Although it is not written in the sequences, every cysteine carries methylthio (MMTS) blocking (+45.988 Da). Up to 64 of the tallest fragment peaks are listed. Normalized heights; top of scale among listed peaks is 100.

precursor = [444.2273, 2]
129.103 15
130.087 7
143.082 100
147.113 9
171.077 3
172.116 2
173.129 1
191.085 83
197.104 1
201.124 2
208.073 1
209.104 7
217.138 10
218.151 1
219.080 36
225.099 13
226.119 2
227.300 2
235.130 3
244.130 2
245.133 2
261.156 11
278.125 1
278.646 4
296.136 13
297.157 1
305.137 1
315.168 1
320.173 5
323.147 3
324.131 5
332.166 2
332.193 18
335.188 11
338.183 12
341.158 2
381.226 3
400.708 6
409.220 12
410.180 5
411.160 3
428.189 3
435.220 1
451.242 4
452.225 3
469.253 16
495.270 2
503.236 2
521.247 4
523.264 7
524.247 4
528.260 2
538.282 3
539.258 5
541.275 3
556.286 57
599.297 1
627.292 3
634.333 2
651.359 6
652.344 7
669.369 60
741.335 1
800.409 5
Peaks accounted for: y1 (147.113), y2 (261.156), y3 (332.193), y4 (469.253), y4^2+ (235.130), y5 (556.286), y5^2+ (278.646), y6 (669.369), y6^2+ (335.188), y7 (800.409), y7^2+ (400.708), b2 (219.080), b3 (332.166), b6 (627.292), b7 (741.335), y1-H2O (129.103), y1-NH3 (130.087), y2-NH3 (244.130), y3-NH3 (315.168), y4-H2O (451.242), y4-NH3 (452.225), y5-NH3 (539.258), y6-H2O (651.359), y6-NH3 (652.344), a2 (191.085), a6 (599.297), parent-H2O^2+ (435.220), internal IS-CO (173.129), internal SH-CO (197.104), internal IS (201.124), internal HA (209.104), internal MI-CO (217.138), internal SH (225.099), internal MI (245.133), internal SHA-H2O (278.125), internal SHA (296.136), internal ISH-H2O (320.173), internal HAN (323.147), internal ISH (338.183), internal ISHA (409.220), internal SHAN (410.180)
Top hit: SMISHANK, probability 0.90
Molecular formula: C36H62N12O12S

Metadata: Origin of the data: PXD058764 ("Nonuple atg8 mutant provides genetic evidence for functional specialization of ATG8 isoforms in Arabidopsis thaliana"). Origin (species): Arabidopsis thaliana. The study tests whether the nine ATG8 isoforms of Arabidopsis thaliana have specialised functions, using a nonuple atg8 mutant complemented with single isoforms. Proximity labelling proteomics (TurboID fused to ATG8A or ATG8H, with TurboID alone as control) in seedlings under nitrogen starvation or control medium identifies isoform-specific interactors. Recorded for this sample: strain: Col-0; material: seedlings, 7-day-old; extract: streptavidin pull-down of biotinylated proteins, on-bead trypsin digest. Digestion of the proteins employed trypsin. Spectra were acquired by HCD fragmentation; the instrument was Orbitrap Exploris 480.